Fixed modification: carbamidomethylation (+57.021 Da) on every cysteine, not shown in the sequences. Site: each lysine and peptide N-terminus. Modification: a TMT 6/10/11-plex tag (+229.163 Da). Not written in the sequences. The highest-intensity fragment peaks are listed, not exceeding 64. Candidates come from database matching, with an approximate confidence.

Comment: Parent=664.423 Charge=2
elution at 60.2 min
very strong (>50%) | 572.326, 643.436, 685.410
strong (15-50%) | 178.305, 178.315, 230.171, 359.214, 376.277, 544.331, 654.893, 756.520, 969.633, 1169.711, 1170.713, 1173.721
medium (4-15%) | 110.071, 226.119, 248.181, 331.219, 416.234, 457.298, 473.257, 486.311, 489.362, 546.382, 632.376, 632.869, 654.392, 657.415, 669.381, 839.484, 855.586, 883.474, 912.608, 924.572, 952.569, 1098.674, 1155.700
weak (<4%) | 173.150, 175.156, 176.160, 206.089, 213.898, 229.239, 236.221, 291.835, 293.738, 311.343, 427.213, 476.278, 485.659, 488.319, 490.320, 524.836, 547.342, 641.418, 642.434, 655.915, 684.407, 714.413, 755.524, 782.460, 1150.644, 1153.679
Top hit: EGGVLPGIK 99%
Modified residues: only the fixed ones
Formula: C55[13C]8H108N12[15N]2O16
Share of listed intensity explained: 61%
Bond coverage: 8 of 8
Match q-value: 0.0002
Measured neutral mass: 1326.831 Da
Order taken from the database: none
Fragment assignments:
643.436 → y4
685.410 → b5
572.326 → b4
230.171 → intact tag
376.277 → y1
756.520 → y5
544.331 → a4
359.214 → b1
969.633 → y8
473.257 → b3
952.569 → b8
331.219 → a1
839.484 → b7
546.382 → y3
657.415 → a5
912.608 → y7
489.362 → y2
855.586 → y6
416.234 → b2
924.572 → a8
655.915 → parent-NH3++
782.460 → b6

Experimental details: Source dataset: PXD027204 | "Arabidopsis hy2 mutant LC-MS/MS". The sample was sourced from Arabidopsis thaliana. Sample conditions: strain: Col-4; material: seedlings; genotype: wild type; medium: half-strength Murashige and Skoog, 1% sucrose, agar; fraction: 5. Proteins were cut into peptides with trypsin. Fragmentation was carried out by HCD, with Orbitrap Fusion Lumos as the instrument.